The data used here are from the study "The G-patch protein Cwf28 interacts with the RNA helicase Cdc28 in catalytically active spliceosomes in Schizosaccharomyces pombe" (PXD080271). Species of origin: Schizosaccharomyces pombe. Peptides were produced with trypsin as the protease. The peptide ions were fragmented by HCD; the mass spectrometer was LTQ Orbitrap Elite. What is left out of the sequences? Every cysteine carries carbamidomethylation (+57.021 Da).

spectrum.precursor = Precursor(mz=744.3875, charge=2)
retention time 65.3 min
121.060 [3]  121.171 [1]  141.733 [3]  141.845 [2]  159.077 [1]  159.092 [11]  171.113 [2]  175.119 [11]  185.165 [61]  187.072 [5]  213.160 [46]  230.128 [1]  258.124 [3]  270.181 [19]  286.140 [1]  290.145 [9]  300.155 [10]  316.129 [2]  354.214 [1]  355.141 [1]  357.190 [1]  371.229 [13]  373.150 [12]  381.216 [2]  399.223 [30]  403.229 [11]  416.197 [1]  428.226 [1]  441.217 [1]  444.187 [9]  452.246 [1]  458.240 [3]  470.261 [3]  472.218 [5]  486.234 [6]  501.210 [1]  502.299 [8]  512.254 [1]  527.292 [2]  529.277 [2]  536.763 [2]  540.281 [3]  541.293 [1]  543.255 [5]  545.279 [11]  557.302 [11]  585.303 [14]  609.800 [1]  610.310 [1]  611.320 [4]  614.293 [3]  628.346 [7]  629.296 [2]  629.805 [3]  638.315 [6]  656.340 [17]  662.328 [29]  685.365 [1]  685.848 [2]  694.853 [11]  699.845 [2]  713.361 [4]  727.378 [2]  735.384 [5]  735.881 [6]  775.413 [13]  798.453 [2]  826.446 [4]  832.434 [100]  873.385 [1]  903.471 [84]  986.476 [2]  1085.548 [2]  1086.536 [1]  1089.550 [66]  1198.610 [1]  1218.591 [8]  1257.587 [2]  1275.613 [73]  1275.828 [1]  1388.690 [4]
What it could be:
1) VLGEWAGLCVLDR (confidence 0.99)
Chemical formula: C66H106N18O19S
Calculated mass: 1486.7602 Da
Error: +0.1 ppm
Matched intensity: 91%
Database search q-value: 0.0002
Taxon: Schizosaccharomyces pombe
Precursor neutral mass: 1486.760 Da
Residues whose order the peaks leave open: none
Peaks accounted for: 159.077 (int(GE-CO)) | 159.092 (imm W) | 171.113 (int(LG)) | 175.119 (y1) | 185.165 (a2) | 187.072 (int(GE)) | 213.160 (b2) | 230.128 (int(WA-CO)) | 258.124 (int(WA)) | 270.181 (b3) | 290.145 (y2) | 300.155 (int(LGE)) | 316.129 (int(EW)) | 355.141 (int(GEW-H2O)) | 371.229 (a4) | 373.150 (int(GEW)) | 381.216 (b4-H2O) | 399.223 (b4) | 403.229 (y3) | 428.226 (int(WAGL)) | 444.187 (int(GEWA)) | 486.234 (int(LGEW)) | 502.299 (y4) | 536.763 (y9-NH3^2) | 545.279 (y9^2) | 585.303 (b5) | 609.800 (y10^2) | 628.346 (a6) | 638.315 (y11^2) | 656.340 (b6) | 662.328 (y5) | 685.365 (a7) | 685.848 (y12-H2O^2) | 694.853 (y12^2) | 713.361 (b7) | 735.384 (p-H2O^2) | 735.881 (p-H2O^2 isotope) | 775.413 (y6) | 798.453 (a8) | 826.446 (b8) | 832.434 (y7) | 903.471 (y8) | 986.476 (b9) | 1085.548 (b10) | 1089.550 (y9) | 1218.591 (y10) | 1275.613 (y11) | 1388.690 (y12)